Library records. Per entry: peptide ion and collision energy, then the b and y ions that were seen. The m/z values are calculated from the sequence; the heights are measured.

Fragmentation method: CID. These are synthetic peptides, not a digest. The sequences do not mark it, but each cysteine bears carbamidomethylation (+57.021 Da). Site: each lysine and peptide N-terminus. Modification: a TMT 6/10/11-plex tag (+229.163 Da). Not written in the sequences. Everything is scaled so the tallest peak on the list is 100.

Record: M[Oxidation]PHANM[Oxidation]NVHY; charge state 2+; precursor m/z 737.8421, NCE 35
Mz 319.140 Int 44 <y2>
Mz 377.206 Int 22 <b1>
Mz 529.241 Int 11 <b7^2>
Mz 578.776 Int 33 <b8^2>
Mz 647.305 Int 100 <b9^2>
Mz 682.354 Int 22 <b4>
Mz 1098.479 Int 33 <y9>
Mz 1156.544 Int 56 <b8>

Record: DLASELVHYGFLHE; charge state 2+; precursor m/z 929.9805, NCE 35
Mz 285.119 Int 2 <y2>
Mz 345.197 Int 15 <b1>
Mz 398.203 Int 4 <y3>
Mz 458.281 Int 6 <b2>
Mz 529.318 Int 15 <b3>
Mz 545.272 Int 6 <y4>
Mz 547.806 Int 13 <b8^2>
Mz 602.293 Int 9 <y5>
Mz 616.350 Int 7 <b4>
Mz 629.337 Int 22 <b9^2>
Mz 657.848 Int 17 <b10^2>
Mz 701.344 Int 7 <y12^2>
Mz 731.382 Int 59 <b11^2>
Mz 745.393 Int 20 <b5>
Mz 757.886 Int 6 <y13^2>
Mz 765.357 Int 24 <y6>
Mz 787.924 Int 63 <b12^2>
Mz 856.454 Int 100 <b13^2>
Mz 858.477 Int 50 <b6>
Mz 902.416 Int 56 <y7>
Mz 957.545 Int 48 <b7>
Mz 1001.484 Int 4 <y8>
Mz 1094.604 Int 24 <b8>
Mz 1114.568 Int 4 <y9>
Mz 1243.611 Int 2 <y10>
Mz 1257.668 Int 19 <b9>
Mz 1314.689 Int 6 <b10>
Mz 1330.643 Int 6 <y11>
Mz 1401.680 Int 6 <y12>
Mz 1461.758 Int 6 <b11>
Mz 1514.764 Int 9 <y13>
Mz 1574.842 Int 11 <b12>

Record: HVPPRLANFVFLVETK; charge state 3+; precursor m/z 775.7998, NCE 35
Mz 367.229 Int 21 <b1>
Mz 376.276 Int 25 <y1>
Mz 408.756 Int 1 <b5^2>
Mz 465.298 Int 2 <b6^2>
Mz 466.298 Int 29 <b2>
Mz 477.323 Int 30 <y2>
Mz 500.816 Int 2 <b7^2>
Mz 557.838 Int 6 <b8^2>
Mz 563.350 Int 2 <b3>
Mz 606.366 Int 39 <y3>
Mz 631.372 Int 16 <b9^2>
Mz 660.403 Int 5 <b4>
Mz 663.387 Int 5 <y9^2>
Mz 680.906 Int 26 <b10^2>
Mz 705.434 Int 38 <y4>
Mz 754.440 Int 61 <b11^2>
Mz 755.448 Int 53 <y11^2>
Mz 810.982 Int 68 <b12^2>
Mz 818.518 Int 19 <y5>
Mz 833.498 Int 5 <y12^2>
Mz 860.517 Int 21 <b13^2>
Mz 882.024 Int 5 <y13^2>
Mz 925.038 Int 35 <b14^2>
Mz 930.551 Int 100 <y14^2>
Mz 965.587 Int 22 <y6>
Mz 975.562 Int 13 <b15^2>
Mz 980.085 Int 39 <y15^2>
Mz 1000.625 Int 2 <b7>
Mz 1064.655 Int 5 <y7>
Mz 1114.668 Int 1 <b8>
Mz 1211.724 Int 1 <y8>
Mz 1261.737 Int 2 <b9>
Mz 1360.805 Int 3 <b10>
Mz 1396.804 Int 3 <y10>
Mz 1507.874 Int 2 <b11>
Mz 1509.888 Int 1 <y11>
Mz 1620.958 Int 1 <b12>

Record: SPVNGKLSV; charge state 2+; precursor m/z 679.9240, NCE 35
Mz 317.202 Int 44 <b1>
Mz 318.202 Int 5 <y3>
Mz 414.255 Int 1 <b2>
Mz 513.323 Int 13 <b3>
Mz 521.326 Int 32 <b6^2>
Mz 521.827 Int 31 <y8^2>
Mz 577.869 Int 39 <b7^2>
Mz 621.385 Int 37 <b8^2>
Mz 627.366 Int 11 <b4>
Mz 684.388 Int 2 <b5>
Mz 732.482 Int 23 <y5>
Mz 846.525 Int 24 <y6>
Mz 945.593 Int 5 <y7>
Mz 1041.646 Int 4 <b6>
Mz 1042.646 Int 100 <y8>

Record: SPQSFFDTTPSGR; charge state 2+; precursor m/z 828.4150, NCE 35
Mz 317.202 Int 19 <b1>
Mz 414.255 Int 1 <b2>
Mz 416.225 Int 11 <y4>
Mz 440.712 Int 3 <y8^2>
Mz 514.246 Int 4 <y9^2>
Mz 517.273 Int 4 <y5>
Mz 542.314 Int 7 <b3>
Mz 557.762 Int 3 <y10^2>
Mz 618.321 Int 100 <y6>
Mz 621.791 Int 2 <y11^2>
Mz 629.346 Int 6 <b4>
Mz 670.318 Int 8 <y12^2>
Mz 733.348 Int 13 <y7>
Mz 776.414 Int 11 <b5>
Mz 880.416 Int 8 <y8>
Mz 923.482 Int 9 <b6>
Mz 1027.484 Int 22 <y9>
Mz 1038.509 Int 89 <b7>
Mz 1114.516 Int 11 <y10>
Mz 1139.557 Int 7 <b8>
Mz 1240.605 Int 18 <b9>
Mz 1242.575 Int 2 <y11>
Mz 1339.628 Int 45 <y12>
Mz 1481.711 Int 5 <b12>

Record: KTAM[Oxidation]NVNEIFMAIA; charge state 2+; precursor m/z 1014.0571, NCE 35
Mz 617.355 Int 2 <b7^2>
Mz 681.876 Int 15 <b8^2>
Mz 738.418 Int 24 <b9^2>
Mz 811.952 Int 27 <b10^2>
Mz 877.473 Int 28 <b11^2>
Mz 906.548 Int 1 <b4>
Mz 912.991 Int 100 <b12^2>
Mz 969.533 Int 33 <b13^2>
Mz 1119.660 Int 2 <b6>
Mz 1362.745 Int 1 <b8>
Mz 1475.829 Int 2 <b9>